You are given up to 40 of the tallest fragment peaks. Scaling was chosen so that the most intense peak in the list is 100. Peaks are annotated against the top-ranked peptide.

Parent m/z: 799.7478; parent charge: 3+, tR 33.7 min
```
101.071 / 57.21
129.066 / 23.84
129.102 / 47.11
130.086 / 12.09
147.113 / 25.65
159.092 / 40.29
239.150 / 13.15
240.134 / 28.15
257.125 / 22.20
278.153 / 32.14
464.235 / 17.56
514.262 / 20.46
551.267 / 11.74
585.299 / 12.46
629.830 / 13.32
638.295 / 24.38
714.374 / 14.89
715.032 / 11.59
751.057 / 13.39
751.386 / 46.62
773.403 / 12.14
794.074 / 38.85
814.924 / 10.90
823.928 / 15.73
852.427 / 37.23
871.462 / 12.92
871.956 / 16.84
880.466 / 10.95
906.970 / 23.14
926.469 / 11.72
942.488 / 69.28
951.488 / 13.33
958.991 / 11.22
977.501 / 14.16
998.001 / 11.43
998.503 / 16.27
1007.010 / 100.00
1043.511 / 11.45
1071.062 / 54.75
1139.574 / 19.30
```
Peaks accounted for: [(147.11, "y1 +K"), (278.15, "y2 +M"), (464.24, "y3 +W"), (551.27, "y4 +S"), (638.30, "y5 +S"), (751.39, "y6 +I"), (852.43, "y7 +T"), (951.49, "y8 +V"), (1139.57, "y10 +ST"), (871.46, "y15 2+"), (906.97, "y16 2+ +A"), (942.49, "y17 2+ +A"), (1007.01, "y18 2+ +E"), (1071.06, "y19 2+ +K"), (714.37, "y19 3+"), (129.07, "b2 +GA"), (257.13, "b3 +Q"), (514.26, "b5 +KE"), (585.30, "b6 +A"), (629.83, "b12 2+"), (773.40, "b15 2+ +STV"), (823.93, "b16 2+ +T"), (880.47, "b17 2+ +I"), (129.10, "y1-H2O"), (130.09, "y1-NH3"), (998.00, "y18-H2O 2+"), (998.50, "y18-NH3 2+"), (814.92, "b16-H2O 2+"), (871.96, "b17-NH3 2+"), (958.99, "b19-NH3 2+"), (101.07, "a2"), (794.07, "precursor-NH3 3+"), (159.09, "imm. W")]
Sequence: GAQKEAAERFGISTVTISSWMK [99%]
PTMs: none
Chemical formula: C105H169N29O33S
Precursor mass error: +2.4 ppm
Explained intensity: 90%
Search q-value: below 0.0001
Organism: Akkermansia muciniphila
Neutral mass: 2396.222 Da

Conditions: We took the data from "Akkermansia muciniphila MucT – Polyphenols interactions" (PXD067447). The origin of the sample is Akkermansia muciniphila ATCC BAA-835. Sample conditions: strain: MucT (ATCC BAA-835); material: cells; medium: basal medium; treatment: vehicle control; time: 21 h. Protease for the digest: trypsin. MS/MS on Orbitrap Exploris 480, fragmentation by HCD.